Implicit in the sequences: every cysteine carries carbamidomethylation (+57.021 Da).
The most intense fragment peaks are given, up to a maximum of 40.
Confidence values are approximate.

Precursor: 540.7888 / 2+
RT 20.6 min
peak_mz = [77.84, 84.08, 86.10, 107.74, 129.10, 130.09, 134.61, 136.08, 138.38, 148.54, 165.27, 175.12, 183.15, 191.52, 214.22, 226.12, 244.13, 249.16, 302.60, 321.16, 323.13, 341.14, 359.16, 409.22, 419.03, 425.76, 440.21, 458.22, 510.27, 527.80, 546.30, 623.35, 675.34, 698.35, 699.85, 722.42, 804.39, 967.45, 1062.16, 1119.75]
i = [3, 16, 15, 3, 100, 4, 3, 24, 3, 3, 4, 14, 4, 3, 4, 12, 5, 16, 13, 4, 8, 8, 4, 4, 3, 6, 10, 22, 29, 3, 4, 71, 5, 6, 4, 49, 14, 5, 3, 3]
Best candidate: DDKVITAYR (prob. 0.99)
Mods: none
Elemental formula: C47H77N13O16
Calculated monoisotopic mass: 1079.5611 Da
Error: +1.8 ppm
Bonds covered: 6 of 8
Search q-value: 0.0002
Precursor neutral mass: 1079.563 Da
Stretches of unproven order: A7-Y8
Peak assignments: 84.08 imm(K-NH3), 86.10 imm(L/I), 136.08 imm(Y), 175.12 y1+, 244.13 internal DK, 321.16 y2-NH3+, 341.14 b3-H2O+, 359.16 b3+, 409.22 y3+, 425.76 y7++, 440.21 b4-H2O+, 458.22 b4+, 510.27 y4+, 623.35 y5+, 722.42 y6+
Likely co-fragmented peptide: LYEENGISR, charge 2, m/z 540.77; its peaks: 546.30 y5+, 675.34 y6+, 804.39 y7+, 967.45 y8+

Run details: Organism: Aspergillus brasiliensis CBS 101740. Sample conditions: strain: CBS 101740; material: conidia; treatment: untreated control; dose: 0 J/cm2. Proteins were subjected to digestion with trypsin. The instrument in this experiment was Q Exactive HF.